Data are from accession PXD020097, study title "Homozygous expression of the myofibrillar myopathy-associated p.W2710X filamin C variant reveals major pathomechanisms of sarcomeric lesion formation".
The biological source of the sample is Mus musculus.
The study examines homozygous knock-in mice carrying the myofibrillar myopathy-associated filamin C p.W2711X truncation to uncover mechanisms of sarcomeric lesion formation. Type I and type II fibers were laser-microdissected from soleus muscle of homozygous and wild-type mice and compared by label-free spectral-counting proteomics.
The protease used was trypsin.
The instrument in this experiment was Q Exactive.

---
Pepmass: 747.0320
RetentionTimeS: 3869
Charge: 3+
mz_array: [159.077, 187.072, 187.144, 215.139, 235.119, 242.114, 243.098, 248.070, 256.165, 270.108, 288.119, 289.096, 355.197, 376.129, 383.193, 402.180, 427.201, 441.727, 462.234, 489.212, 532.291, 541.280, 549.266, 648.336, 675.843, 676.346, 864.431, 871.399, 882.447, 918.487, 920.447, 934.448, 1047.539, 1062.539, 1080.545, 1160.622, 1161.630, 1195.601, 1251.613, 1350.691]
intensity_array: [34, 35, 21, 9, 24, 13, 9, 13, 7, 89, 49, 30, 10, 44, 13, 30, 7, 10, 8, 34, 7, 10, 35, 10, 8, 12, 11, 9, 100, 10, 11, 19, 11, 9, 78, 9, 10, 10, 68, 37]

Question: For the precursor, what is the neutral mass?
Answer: It comes to 2238.074 Da, via (m/z − 1.00728) × 3.

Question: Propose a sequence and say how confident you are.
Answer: DATLSC(cam)QIVGNPTPHVSWEK
Confidence: 99%

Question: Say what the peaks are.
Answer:
y3	462.234
y4	549.266
y5	648.336
y7	882.447
y7^2	441.727
y9	1080.545
y11	1251.613
y12	1350.691
y12^2	675.843
y19^2	1062.539
b2	187.072
b3	288.119
y7-18	864.431
b3-18	270.108
b4-18	383.193
b8-18	871.399
a2	159.077
internal-TL-28	187.144
internal-TL	215.139
internal-PH	235.119
internal-SC(cam)	248.070
internal-C(cam)Q	289.096
internal-SC(cam)Q	376.129
internal-C(cam)QI	402.180
internal-LSC(cam)Q	489.212
internal-PTPHV	532.291
y12^2 isotope	676.346

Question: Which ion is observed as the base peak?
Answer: m/z 882.447 is labelled y7, which refers to the last 7 residues (PHVSWEK), charge 1+.

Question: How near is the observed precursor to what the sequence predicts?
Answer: Calc. m/z 747.0319, error +0.1 ppm.